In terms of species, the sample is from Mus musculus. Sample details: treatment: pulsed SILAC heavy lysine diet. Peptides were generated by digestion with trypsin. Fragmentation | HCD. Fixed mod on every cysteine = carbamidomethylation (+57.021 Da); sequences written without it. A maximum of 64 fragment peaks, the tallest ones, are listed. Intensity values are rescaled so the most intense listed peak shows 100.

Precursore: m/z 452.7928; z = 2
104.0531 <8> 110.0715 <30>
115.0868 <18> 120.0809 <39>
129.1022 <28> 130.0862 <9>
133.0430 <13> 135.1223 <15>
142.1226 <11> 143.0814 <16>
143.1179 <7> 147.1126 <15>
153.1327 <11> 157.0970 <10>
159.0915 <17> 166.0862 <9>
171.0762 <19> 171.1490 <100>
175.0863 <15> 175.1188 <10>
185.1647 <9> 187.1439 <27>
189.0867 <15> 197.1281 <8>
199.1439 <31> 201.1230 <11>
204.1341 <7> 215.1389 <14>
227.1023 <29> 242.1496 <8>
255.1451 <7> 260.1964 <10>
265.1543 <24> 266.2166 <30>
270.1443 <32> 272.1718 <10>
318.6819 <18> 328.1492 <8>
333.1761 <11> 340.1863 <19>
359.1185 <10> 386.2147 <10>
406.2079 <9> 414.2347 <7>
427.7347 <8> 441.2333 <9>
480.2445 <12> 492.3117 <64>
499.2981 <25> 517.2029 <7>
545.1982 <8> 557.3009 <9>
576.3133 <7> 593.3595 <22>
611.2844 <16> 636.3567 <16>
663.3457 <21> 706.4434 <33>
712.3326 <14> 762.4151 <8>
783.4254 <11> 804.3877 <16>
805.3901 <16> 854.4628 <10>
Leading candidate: VVITPEIK(+6) - 0.99
Mass error: -2.9 ppm | Matched intensity: 31% | Cleavages seen: 5 of 7 | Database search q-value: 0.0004 | Protein: Myomesin-1 (Myom1, Q62234) | Protein positions: 408-415 | Organism: Mus musculus | Neutral mass: 903.571 Da
What each peak is: 135.1223 y1-H2O | 153.1327 y1 | 171.1490 a2 | 199.1439 b2 | 266.2166 y2 | 328.1492 int(TPE) | 340.1863 int(PEI) | 441.2333 int(ITPE) | 492.3117 y4 | 593.3595 y5 | 706.4434 y6